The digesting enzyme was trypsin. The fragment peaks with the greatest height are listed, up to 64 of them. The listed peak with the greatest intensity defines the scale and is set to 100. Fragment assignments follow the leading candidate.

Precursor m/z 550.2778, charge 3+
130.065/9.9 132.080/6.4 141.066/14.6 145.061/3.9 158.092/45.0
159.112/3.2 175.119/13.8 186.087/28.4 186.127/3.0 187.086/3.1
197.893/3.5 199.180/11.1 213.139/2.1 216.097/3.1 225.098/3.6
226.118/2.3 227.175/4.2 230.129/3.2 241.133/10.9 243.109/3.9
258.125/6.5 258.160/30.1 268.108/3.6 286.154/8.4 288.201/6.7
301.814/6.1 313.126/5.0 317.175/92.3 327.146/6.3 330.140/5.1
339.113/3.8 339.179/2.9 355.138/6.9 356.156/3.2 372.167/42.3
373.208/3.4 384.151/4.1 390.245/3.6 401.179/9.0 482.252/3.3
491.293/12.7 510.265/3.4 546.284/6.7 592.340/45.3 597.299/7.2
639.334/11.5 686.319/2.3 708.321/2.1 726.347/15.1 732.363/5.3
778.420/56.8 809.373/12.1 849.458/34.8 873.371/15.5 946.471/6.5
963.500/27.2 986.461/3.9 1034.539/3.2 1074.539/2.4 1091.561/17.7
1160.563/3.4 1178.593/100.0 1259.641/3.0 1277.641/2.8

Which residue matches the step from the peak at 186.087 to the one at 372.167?
Peak-to-peak difference 186.080; matches tryptophan (W), residue mass 186.079.

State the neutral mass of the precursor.
Evaluating 3 × (m/z − 1.00728) gives 1647.812 Da.

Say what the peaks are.
175.119 → y1
390.245 → y3
491.293 → y4
592.340 → y5
778.420 → y6
849.458 → y7
963.500 → y8
482.252 → y8++
1034.539 → y9
1091.561 → y10
546.284 → y10++
1178.593 → y11
639.334 → y12++
732.363 → y13++
186.087 → b2
372.167 → b3
686.319 → b7
946.471 → y8-NH3
1074.539 → y10-NH3
1259.641 → y12-H2O
355.138 → b3-NH3
158.092 → a2
145.061 → int SG
216.097 → int SGA
230.129 → int AW-CO
243.109 → int GAN
258.125 → int AW
258.160 → int WV-CO
286.154 → int WV
330.140 → int SGAN

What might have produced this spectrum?
NAWVSGANAWTTSKR
Estimated confidence: almost certain
Likely also present: ILM[+15.9949]ESTFSR, 2+, precursor 550.28. Ions: b2 227.175, y4 510.265, y5 597.299, y7 873.371, y8 986.461